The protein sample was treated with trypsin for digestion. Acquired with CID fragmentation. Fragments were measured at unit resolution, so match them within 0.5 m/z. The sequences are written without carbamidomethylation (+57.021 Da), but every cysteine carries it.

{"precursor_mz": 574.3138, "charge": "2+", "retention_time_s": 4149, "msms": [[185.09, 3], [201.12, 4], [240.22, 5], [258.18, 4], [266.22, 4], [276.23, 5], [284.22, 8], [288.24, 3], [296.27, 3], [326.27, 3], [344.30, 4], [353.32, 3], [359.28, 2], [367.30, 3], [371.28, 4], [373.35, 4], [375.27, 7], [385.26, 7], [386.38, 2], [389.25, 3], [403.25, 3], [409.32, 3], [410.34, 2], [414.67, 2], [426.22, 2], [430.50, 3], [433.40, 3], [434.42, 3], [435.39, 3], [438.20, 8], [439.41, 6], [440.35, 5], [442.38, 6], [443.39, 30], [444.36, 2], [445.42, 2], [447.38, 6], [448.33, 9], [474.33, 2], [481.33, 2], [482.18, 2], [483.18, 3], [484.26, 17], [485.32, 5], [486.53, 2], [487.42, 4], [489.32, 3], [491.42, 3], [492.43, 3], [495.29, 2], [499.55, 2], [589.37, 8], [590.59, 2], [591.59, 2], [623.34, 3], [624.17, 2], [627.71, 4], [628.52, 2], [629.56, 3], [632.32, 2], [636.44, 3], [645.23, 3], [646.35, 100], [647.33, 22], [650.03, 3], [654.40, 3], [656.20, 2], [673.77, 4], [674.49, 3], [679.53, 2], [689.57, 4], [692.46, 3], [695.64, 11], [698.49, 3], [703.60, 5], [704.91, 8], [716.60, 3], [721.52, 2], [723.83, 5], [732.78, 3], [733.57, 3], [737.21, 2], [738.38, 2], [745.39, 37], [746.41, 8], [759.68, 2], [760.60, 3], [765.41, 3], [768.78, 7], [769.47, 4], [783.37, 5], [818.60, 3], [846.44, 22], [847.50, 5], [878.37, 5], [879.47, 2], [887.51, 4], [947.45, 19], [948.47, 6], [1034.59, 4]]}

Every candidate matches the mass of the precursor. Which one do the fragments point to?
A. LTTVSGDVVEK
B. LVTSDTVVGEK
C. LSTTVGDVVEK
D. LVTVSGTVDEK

C
A count of matched b and y ions gives 9 for A, 5 for B, 13 for C and 4 for D.

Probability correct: 0.99
Ions assigned: 646.35 -> y6, 745.39 -> y7, 846.44 -> y8, 647.33 -> y6 M+1, 947.45 -> y9, 484.26 -> b5-H2O, 589.37 -> y5, 284.22 -> b3-H2O, 746.41 -> y7 M+1, 385.26 -> b4-H2O, 948.47 -> y9 M+1, 485.32 -> b5-H2O M+1, 847.50 -> y8 M+1, 276.23 -> y2, 1034.59 -> y10, 258.18 -> y2-H2O, 201.12 -> b2, 403.25 -> b4, 386.38 -> b4-H2O M+1